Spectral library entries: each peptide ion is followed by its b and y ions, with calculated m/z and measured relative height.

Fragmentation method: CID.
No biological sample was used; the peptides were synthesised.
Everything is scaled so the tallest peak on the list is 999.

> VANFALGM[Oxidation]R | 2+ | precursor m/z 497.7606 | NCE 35
mz:171.113 ab:117 (b2) / mz:175.119 ab:64 (y1) /
mz:282.152 ab:7 (y5²⁺) / mz:285.156 ab:187 (b3) /
mz:322.154 ab:86 (y2) / mz:355.686 ab:17 (y6²⁺) /
mz:379.176 ab:999 (y3) / mz:412.708 ab:552 (y7²⁺) /
mz:432.224 ab:337 (b4) / mz:448.226 ab:146 (y8²⁺) /
mz:492.260 ab:492 (y4) / mz:503.261 ab:33 (b5) /
mz:563.297 ab:900 (y5) / mz:616.345 ab:347 (b6) /
mz:673.367 ab:35 (b7) / mz:710.365 ab:383 (y6) /
mz:820.402 ab:52 (b8) / mz:824.408 ab:560 (y7) /
mz:895.445 ab:64 (y8)

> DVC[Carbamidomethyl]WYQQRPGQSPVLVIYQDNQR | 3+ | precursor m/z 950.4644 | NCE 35
mz:303.178 ab:15 (y2) / mz:375.133 ab:66 (b3) /
mz:412.188 ab:14 (y6²⁺) / mz:417.220 ab:66 (y3) /
mz:468.730 ab:4 (y7²⁺) / mz:518.265 ab:15 (y8²⁺) /
mz:532.247 ab:129 (y4) / mz:561.213 ab:62 (b4) /
mz:568.751 ab:33 (b8²⁺) / mz:574.807 ab:15 (y9²⁺) /
mz:617.277 ab:11 (b9²⁺) / mz:624.341 ab:6 (y10²⁺) /
mz:660.306 ab:243 (y5) / mz:672.867 ab:104 (y11²⁺) /
mz:709.817 ab:47 (b11²⁺) / mz:716.383 ab:83 (y12²⁺) /
mz:724.276 ab:85 (b5) / mz:753.333 ab:115 (b12²⁺) /
mz:780.412 ab:29 (y13²⁺) / mz:801.860 ab:61 (b13²⁺) /
mz:808.923 ab:23 (y14²⁺) / mz:823.369 ab:711 (y6) /
mz:851.394 ab:313 (b14²⁺) / mz:852.334 ab:98 (b6) /
mz:857.450 ab:999 (y15²⁺) / mz:907.936 ab:562 (b15²⁺) /
mz:935.500 ab:386 (y16²⁺) / mz:936.453 ab:845 (y7) /
mz:957.470 ab:131 (b16²⁺) / mz:980.393 ab:137 (b7) /
mz:999.529 ab:133 (y17²⁺) / mz:1014.012 ab:610 (b17²⁺) /
mz:1035.522 ab:353 (y8) / mz:1063.559 ab:200 (y18²⁺) /
mz:1095.544 ab:303 (b18²⁺) / mz:1136.494 ab:681 (b8) /
mz:1145.090 ab:153 (y19²⁺) / mz:1148.606 ab:195 (y9) /
mz:1159.573 ab:144 (b19²⁺) / mz:1217.086 ab:94 (b20²⁺) /
mz:1233.547 ab:19 (b9) / mz:1238.130 ab:252 (y20²⁺) /
mz:1247.674 ab:16 (y10) / mz:1274.108 ab:54 (b21²⁺) /
mz:1290.568 ab:14 (b10) / mz:1318.145 ab:105 (y21²⁺) /
mz:1338.137 ab:27 (b22²⁺) / mz:1344.727 ab:158 (y11) /
mz:1367.680 ab:2 (y22²⁺) / mz:1418.627 ab:85 (b11) /
mz:1431.759 ab:108 (y12) / mz:1505.659 ab:95 (b12) /
mz:1559.818 ab:6 (y13) / mz:1616.839 ab:9 (y14) /
mz:1701.780 ab:15 (b14) / mz:1713.892 ab:9 (y15) /
mz:1814.864 ab:13 (b15) / mz:1913.933 ab:8 (b16)

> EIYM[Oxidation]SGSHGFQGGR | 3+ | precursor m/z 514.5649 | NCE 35
mz:175.119 ab:2 (y1) / mz:209.114 ab:12 (y4²⁺) /
mz:232.140 ab:10 (y2) / mz:243.134 ab:11 (b2) /
mz:282.648 ab:8 (y5²⁺) / mz:289.162 ab:91 (y3) /
mz:311.159 ab:19 (y6²⁺) / mz:379.688 ab:95 (y7²⁺) /
mz:406.197 ab:7 (b3) / mz:417.220 ab:129 (y4) /
mz:423.204 ab:67 (y8²⁺) / mz:451.715 ab:347 (y9²⁺) /
mz:461.192 ab:7 (b8²⁺) / mz:495.231 ab:999 (y10²⁺) /
mz:553.233 ab:7 (b4) / mz:563.237 ab:13 (b10²⁺) /
mz:564.289 ab:10 (y5) / mz:568.749 ab:416 (y11²⁺) /
mz:621.310 ab:27 (y6) / mz:640.265 ab:8 (b5) /
mz:650.280 ab:308 (y12²⁺) / mz:684.288 ab:4 (b13²⁺) /
mz:706.822 ab:4 (y13²⁺) / mz:784.318 ab:1 (b7) /
mz:921.377 ab:1 (b8)

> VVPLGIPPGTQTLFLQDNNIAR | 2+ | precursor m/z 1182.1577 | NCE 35
mz:359.240 ab:2 (y3) / mz:409.281 ab:1 (b4) /
mz:466.302 ab:18 (b5) / mz:473.283 ab:2 (y4) /
mz:579.386 ab:191 (b6) / mz:587.326 ab:32 (y5) /
mz:676.439 ab:9 (b7) / mz:702.353 ab:28 (y6) /
mz:767.405 ab:3 (y13²⁺) / mz:773.492 ab:2 (b8) /
mz:795.915 ab:1 (y14²⁺) / mz:830.411 ab:34 (y7) /
mz:830.513 ab:34 (b9) / mz:844.442 ab:12 (y15²⁺) /
mz:892.968 ab:999 (y16²⁺) / mz:931.561 ab:10 (b10) /
mz:943.496 ab:42 (y8) / mz:978.021 ab:33 (y18²⁺) /
mz:1034.563 ab:2 (y19²⁺) / mz:1059.620 ab:11 (b11) /
mz:1083.089 ab:560 (y20²⁺) / mz:1090.564 ab:59 (y9) /
mz:1160.667 ab:9 (b12) / mz:1203.648 ab:20 (y10) /
mz:1273.751 ab:24 (b13) / mz:1304.696 ab:28 (y11) /
mz:1420.820 ab:24 (b14) / mz:1432.754 ab:18 (y12) /
mz:1533.802 ab:28 (y13) / mz:1533.904 ab:28 (b15) /
mz:1590.823 ab:21 (y14) / mz:1661.963 ab:12 (b16) /
mz:1687.876 ab:44 (y15) / mz:1776.990 ab:8 (b17) /
mz:1784.929 ab:676 (y16) / mz:1891.032 ab:3 (b18) /
mz:1898.013 ab:5 (y17) / mz:1955.035 ab:9 (y18)

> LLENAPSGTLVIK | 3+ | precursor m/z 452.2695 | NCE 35
mz:147.113 ab:58 (y1) / mz:180.136 ab:5 (y3²⁺) /
mz:227.175 ab:999 (b2) / mz:236.678 ab:17 (y4²⁺) /
mz:260.197 ab:98 (y2) / mz:287.202 ab:7 (y5²⁺) /
mz:356.218 ab:78 (b3) / mz:359.229 ab:144 (y7²⁺) /
mz:359.265 ab:144 (y3) / mz:407.755 ab:117 (y8²⁺) /
mz:443.274 ab:641 (y9²⁺) / mz:470.261 ab:189 (b4) /
mz:472.349 ab:74 (y4) / mz:500.295 ab:51 (y10²⁺) /
mz:541.298 ab:272 (b5) / mz:564.817 ab:406 (y11²⁺) /
mz:573.397 ab:163 (y5) / mz:621.359 ab:180 (y12²⁺) /
mz:630.419 ab:34 (y6) / mz:638.351 ab:647 (b6) /
mz:717.451 ab:26 (y7) / mz:725.383 ab:5 (b7) /
mz:782.404 ab:1 (b8) / mz:814.503 ab:27 (y8) /
mz:883.452 ab:7 (b9) / mz:885.540 ab:7 (y9)

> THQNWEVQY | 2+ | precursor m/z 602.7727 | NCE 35
mz:182.081 ab:57 (y1) / mz:239.114 ab:16 (b2) /
mz:241.111 ab:1 (b4²⁺) / mz:310.140 ab:294 (y2) /
mz:334.151 ab:3 (b5²⁺) / mz:367.172 ab:18 (b3) /
mz:398.672 ab:49 (b6²⁺) / mz:409.208 ab:139 (y3) /
mz:448.206 ab:504 (b7²⁺) / mz:481.215 ab:65 (b4) /
mz:512.236 ab:999 (b8²⁺) / mz:538.251 ab:210 (y4) /
mz:552.249 ab:4 (y8²⁺) / mz:667.295 ab:381 (b5) /
mz:724.330 ab:32 (y5) / mz:796.337 ab:514 (b6) /
mz:838.373 ab:9 (y6) / mz:895.406 ab:846 (b7) /
mz:966.432 ab:10 (y7) / mz:1023.464 ab:287 (b8)